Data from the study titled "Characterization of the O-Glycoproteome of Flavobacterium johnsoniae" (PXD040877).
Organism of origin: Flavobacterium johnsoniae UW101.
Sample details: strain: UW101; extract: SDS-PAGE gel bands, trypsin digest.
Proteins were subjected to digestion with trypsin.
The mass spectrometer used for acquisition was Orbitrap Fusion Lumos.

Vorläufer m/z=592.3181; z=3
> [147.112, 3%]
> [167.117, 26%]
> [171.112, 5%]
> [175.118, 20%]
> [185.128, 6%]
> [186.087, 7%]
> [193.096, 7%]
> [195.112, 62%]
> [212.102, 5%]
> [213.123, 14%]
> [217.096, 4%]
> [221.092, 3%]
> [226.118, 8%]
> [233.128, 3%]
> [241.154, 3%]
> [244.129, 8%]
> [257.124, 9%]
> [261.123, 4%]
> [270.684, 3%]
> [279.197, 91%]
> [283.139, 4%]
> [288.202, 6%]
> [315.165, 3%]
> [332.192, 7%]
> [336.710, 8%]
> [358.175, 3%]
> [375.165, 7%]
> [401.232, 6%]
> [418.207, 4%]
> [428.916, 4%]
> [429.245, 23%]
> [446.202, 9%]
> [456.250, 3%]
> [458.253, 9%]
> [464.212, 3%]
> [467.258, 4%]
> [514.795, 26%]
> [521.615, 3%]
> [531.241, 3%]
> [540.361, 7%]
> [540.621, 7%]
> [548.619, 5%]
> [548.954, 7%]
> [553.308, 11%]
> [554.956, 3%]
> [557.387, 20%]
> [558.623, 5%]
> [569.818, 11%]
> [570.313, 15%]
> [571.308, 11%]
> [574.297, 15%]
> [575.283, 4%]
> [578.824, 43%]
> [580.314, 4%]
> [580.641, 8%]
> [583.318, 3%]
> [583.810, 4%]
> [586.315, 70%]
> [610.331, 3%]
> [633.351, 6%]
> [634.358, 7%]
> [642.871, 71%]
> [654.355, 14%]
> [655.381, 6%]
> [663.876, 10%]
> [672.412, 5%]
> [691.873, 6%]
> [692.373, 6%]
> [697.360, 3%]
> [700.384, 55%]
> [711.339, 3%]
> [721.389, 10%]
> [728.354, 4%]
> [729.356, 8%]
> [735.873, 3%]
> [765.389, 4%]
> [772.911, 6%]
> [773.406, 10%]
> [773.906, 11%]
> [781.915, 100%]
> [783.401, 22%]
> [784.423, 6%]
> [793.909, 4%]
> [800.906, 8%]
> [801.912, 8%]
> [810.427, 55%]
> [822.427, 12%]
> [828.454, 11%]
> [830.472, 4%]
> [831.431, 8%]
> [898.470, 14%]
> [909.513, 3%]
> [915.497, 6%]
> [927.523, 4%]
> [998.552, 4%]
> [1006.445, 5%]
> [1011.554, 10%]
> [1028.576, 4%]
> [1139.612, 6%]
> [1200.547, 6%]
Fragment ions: 175.118 -> y1 +R | 288.202 -> y2 +I | 557.387 -> y4 +LR | 279.197 -> y4²⁺ | 672.412 -> y5 +D | 336.710 -> y5²⁺ | 401.232 -> y6²⁺ +E | 915.497 -> y7 +N | 458.253 -> y7²⁺ | 1028.576 -> y8 +L | 514.795 -> y8²⁺ | 578.824 -> y9²⁺ +Q | 642.871 -> y10²⁺ +K | 700.384 -> y11²⁺ +D | 467.258 -> y11³⁺ | 781.915 -> y12²⁺ +Y | 521.615 -> y12³⁺ | 810.427 -> y13²⁺ +G | 540.621 -> y13³⁺ | 213.123 -> b2 +(ac)-LG | 540.361 -> y4-NH3 | 270.684 -> y4-NH3²⁺ | 655.381 -> y5-NH3 | 784.423 -> y6-NH3 | 898.470 -> y7-NH3 | 1011.554 -> y8-NH3 | 1139.612 -> y9-NH3 | 569.818 -> y9-H2O²⁺ | 570.313 -> y9-NH3²⁺ | 634.358 -> y10-NH3²⁺ | 691.873 -> y11-NH3²⁺ | 772.911 -> y12-H2O²⁺ | 773.406 -> y12-NH3²⁺ | 801.912 -> y13-NH3²⁺ | 195.112 -> b2-H2O | 358.175 -> b3-H2O | 729.356 -> b6-H2O | 1200.547 -> b10-H2O | 185.128 -> a2 | 586.315 -> precursor-H2O³⁺ | 193.096 -> int. GY-CO | 221.092 -> int. GY | 244.129 -> int. DK | 464.212 -> int. GYDK | 692.373 -> y11-NH3²⁺+i | 773.906 -> y12-NH3²⁺+i
Peptide: (ac)-LGYDKQLNEDLRIR (high)
Mods: acetylation on the N-terminus | Intensity explained: 70% | Bond coverage: 12 of 13 | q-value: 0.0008 | Taxon: Flavobacterium johnsoniae | Measured neutral mass: 1773.932 Da | Order not fixed by the main ion series: L11-R12